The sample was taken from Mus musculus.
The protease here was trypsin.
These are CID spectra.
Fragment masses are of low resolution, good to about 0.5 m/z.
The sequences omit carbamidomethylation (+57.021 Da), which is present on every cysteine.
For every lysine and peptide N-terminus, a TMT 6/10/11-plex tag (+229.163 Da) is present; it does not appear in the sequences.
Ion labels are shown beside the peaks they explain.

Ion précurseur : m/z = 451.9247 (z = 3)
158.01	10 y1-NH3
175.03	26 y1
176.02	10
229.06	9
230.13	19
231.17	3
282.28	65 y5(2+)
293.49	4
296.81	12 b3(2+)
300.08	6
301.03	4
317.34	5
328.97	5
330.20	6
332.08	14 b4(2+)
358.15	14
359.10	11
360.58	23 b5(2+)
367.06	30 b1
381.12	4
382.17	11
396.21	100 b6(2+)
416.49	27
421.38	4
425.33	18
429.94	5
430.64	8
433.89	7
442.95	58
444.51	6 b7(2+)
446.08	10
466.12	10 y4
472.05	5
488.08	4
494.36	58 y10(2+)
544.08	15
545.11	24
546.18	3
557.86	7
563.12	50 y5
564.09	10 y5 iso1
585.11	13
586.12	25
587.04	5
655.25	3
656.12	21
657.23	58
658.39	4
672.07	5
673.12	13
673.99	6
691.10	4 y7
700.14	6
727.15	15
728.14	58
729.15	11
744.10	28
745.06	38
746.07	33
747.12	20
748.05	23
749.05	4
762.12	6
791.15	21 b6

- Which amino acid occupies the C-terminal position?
  The residue is arginine (R).

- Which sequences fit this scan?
  HPQAGAPPPPR - almost certain, 99%

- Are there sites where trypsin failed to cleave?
  Count: 0.